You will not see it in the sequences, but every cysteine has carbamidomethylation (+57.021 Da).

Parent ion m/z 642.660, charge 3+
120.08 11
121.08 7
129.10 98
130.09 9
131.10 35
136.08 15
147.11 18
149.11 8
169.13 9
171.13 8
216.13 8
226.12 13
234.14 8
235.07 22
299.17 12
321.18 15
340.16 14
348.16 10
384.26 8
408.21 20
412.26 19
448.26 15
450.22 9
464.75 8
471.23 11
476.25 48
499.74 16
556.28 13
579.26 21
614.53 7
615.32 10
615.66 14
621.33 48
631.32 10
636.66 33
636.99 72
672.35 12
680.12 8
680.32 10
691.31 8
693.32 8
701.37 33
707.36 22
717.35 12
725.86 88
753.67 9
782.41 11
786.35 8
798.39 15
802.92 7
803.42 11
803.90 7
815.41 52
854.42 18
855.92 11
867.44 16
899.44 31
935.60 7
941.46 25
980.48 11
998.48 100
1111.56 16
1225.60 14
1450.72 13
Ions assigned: {"y9": 998.48, "y1-H2O": 129.10, "y13^2": 725.86, "p-NH3^3": 636.99, "b7": 815.41, "b4": 476.25, "p-CH4SO^3": 621.33, "p-H2O^3": 636.66, "b6": 701.37, "y16^2": 899.44, "y8": 941.46, "y6": 707.36, "int. SM[Oxidation]": 235.07, "y5": 579.26, "b7^2": 408.21, "b4-CH4SO": 412.26, "y1": 147.11, "y7": 854.42, "y10": 1111.56, "y9^2": 499.74, "y16-CH4SO^2": 867.44, "b7-NH3": 798.39, "a4": 448.26, "y3": 321.18, "int. PQN": 340.16, "y11": 1225.60, "int. PQ": 226.12, "y13": 1450.72, "y10^2": 556.28, "y13-NH3^2": 717.35, "b3-CH4SO": 299.17, "y9-H2O": 980.48, "y8^2": 471.23, "immonium F": 120.08, "y14^2": 782.41, "y15^2": 855.92, "int. SM[Oxidation]I": 348.16, "y1-NH3": 130.09, "y4": 450.22, "b2": 216.13, "y2": 234.14, "b8^2": 464.75}
Ranking: {"KSM[Oxidation]IPQNLGSFKEESSK": "high"}
PTMs: oxidation on M3 | Bond coverage: 15 of 16 | Species: Arabidopsis thaliana | Measured neutral mass: 1924.958 Da

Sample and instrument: Sample from Arabidopsis thaliana. Sample conditions: material: aerial parts; treatment: wind 4 m/s for 5 min; genotype: MKK2-TurboID transgenic. The mass spectrometer was Orbitrap Fusion Lumos.